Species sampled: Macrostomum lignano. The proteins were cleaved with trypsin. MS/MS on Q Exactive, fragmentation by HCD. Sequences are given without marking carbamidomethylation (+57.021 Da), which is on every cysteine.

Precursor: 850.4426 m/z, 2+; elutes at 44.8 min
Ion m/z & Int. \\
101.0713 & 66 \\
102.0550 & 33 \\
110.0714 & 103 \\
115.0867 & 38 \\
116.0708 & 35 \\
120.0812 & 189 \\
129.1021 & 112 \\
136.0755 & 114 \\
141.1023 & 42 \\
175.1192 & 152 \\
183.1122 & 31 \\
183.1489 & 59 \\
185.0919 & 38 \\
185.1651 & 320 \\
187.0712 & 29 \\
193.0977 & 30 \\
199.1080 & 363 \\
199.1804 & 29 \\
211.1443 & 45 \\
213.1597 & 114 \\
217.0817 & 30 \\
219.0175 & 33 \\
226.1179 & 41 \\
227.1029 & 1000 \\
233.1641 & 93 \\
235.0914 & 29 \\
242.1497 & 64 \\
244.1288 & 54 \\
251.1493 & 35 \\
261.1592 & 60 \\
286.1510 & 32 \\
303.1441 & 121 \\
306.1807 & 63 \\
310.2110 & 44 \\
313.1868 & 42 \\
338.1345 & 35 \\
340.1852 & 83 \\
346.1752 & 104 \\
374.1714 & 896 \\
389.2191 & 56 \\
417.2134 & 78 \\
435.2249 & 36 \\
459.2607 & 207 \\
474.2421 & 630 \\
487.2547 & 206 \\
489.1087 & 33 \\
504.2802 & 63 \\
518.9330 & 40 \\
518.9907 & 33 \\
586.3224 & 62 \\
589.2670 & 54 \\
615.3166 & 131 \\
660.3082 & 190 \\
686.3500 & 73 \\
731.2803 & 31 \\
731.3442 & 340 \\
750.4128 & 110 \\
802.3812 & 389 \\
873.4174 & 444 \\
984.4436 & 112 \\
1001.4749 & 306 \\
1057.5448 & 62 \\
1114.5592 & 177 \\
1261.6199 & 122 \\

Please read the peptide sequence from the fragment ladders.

Precursor neutral mass is 1698.871 Da (m/z 850.4426, charge state 2+).

With water plus a proton (19.018) as the starting point, the y ladder from the C-terminus reads:
y1 175.1192: +156.1014 = R
y 474.2421: +299.1229 = a gap that this step does not resolve
y 589.2670: +115.0249 = D
y 660.3082: +71.0412 = A
y 731.3442: +71.0360 = A
y 802.3812: +71.0370 = A
y 873.4174: +71.0362 = A
y 1001.4749: +128.0575 = Q
y 1114.5592: +113.0843 = L/I
y 1261.6199: +147.0607 = F
Mass difference, last y ion to MH+: 438.26 = a gap that this step does not resolve

b ladder as read from the N-terminus, with a proton (1.007) as the base:
b2 213.1597: +212.1524 = a gap (could be L/I + V, in either order)
b3 310.2110: +97.0513 = P
b5 586.3224: +276.1114 = a gap (could be E + F, in either order)

Joining the ladders at b 310.2110 and y 1261.6199: 129.05 = E

Partial sequence: [212.1524 Da]PEFLQAAAAD[299.1229 Da]R. I and L are not distinguished.

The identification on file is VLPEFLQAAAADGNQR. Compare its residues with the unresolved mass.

212.1524: VL, 212.152 by calculation
299.1229: GNQ, 299.123 by calculation
The peptide's calculated mass is 1698.869 Da.

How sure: 0.99
Fragment ions: {"101.0713": "Imm-Q", "102.0550": "Imm-E", "120.0812": "Imm-F", "175.1192": "y1", "183.1489": "int(LP-CO)", "185.1651": "a2", "187.0712": "int(AD)", "199.1080": "int(PE-CO)", "211.1443": "int(LP)", "213.1597": "b2", "227.1029": "int(PE)", "233.1641": "int(FL-CO)", "242.1497": "int(LQ)", "261.1592": "int(FL)", "286.1510": "y2-NH3", "310.2110": "b3", "313.1868": "int(LQA)", "340.1852": "int(LPE)", "374.1714": "int(PEF)", "389.2191": "int(FLQ)", "474.2421": "y4", "487.2547": "int(LPEF)", "586.3224": "b5", "589.2670": "y5", "615.3166": "int(PEFLQ)", "660.3082": "y6", "686.3500": "int(PEFLQA)", "731.3442": "y7", "802.3812": "y8", "873.4174": "y9", "984.4436": "y10-NH3", "1001.4749": "y10", "1114.5592": "y11", "1261.6199": "y12"}